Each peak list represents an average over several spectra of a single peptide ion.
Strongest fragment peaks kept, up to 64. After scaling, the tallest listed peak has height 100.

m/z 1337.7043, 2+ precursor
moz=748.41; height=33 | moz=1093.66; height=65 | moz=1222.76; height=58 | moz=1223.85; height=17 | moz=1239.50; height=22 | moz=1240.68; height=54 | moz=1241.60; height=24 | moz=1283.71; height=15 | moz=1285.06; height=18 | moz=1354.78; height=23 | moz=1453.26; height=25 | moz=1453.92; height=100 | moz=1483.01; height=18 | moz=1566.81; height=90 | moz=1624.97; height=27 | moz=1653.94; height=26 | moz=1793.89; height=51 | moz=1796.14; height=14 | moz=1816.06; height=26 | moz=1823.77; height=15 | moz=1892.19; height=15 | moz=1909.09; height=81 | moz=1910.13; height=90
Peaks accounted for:
1816.06: y(14)
1093.66: b(6)
1240.68: b(7)
1354.78: b(8)
1453.92: b(9)
1566.81: b(10)
1793.89: b(13)
1909.09: b(14)
1222.76: b(7)-H2O
1892.19: b(14)-NH3
1223.85: b(7)-H2O 13C
1241.60: b(7) 13C
1910.13: b(14) 13C
Proposed peptide: (itraq8)-FFPYYAFNVLGGLDEEGK(itraq8)
Est. probability: 90%
Theoretical neutral mass: 2673.3940 Da | From protein: Proteasome subunit beta type-1 (PBF1, P42742) | Location: 107-124 | Order not fixed by the main ion series: F1-Y4, Y5-A6, G11-L13, E15-K18

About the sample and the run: The sample was taken from Arabidopsis thaliana. Method used for fragmentation: CID. Expect fragment mass errors of up to 0.5 m/z.